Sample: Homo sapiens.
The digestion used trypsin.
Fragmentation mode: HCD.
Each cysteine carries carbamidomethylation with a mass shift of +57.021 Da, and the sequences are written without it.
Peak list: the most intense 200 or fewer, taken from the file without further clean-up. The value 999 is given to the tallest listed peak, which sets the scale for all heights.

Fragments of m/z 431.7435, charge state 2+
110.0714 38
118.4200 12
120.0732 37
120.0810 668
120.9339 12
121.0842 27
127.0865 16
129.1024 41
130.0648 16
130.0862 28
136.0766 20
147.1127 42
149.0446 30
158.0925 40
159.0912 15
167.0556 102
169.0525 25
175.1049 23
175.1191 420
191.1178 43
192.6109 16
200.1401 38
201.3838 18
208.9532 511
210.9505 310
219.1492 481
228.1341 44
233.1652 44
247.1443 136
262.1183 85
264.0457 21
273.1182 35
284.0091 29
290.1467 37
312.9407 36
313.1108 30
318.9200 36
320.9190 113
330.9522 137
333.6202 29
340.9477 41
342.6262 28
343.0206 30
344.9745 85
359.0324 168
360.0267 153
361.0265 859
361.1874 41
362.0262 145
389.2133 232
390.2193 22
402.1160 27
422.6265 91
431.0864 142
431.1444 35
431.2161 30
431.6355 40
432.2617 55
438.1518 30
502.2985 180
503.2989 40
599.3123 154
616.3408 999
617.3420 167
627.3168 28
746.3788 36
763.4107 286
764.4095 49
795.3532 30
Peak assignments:
616.3408	y5
120.0810	Imm-F
219.1492	a2
175.1191	y1
763.4107	y6
389.2133	y3
502.2985	y4
617.3420	y5 isotope
599.3123	y5-NH3
247.1443	b2
262.1183	internal FN
764.4095	y6 isotope
228.1341	internal NI
361.1874	b3
503.2989	y4 isotope
158.0925	y1-NH3
200.1401	internal NI-CO
290.1467	y2
746.3788	y6-NH3
273.1182	y2-NH3
121.0842	Imm-F isotope
390.2193	y3 isotope
Candidate: VFNIVDR
P(correct): 0.99
Modified residues: none | Elemental formula: C39H63N11O11 | Monoisotopic mass: 861.4709 Da | Matched intensity: 52% | Bond coverage: 6 of 6 | Source protein: E3 ubiquitin-protein ligase listerin (LTN1, O94822) | Position in protein: 1590-1596 | Organism: Homo sapiens | Measured neutral mass: 861.472 Da | Order not shown by the fragments: none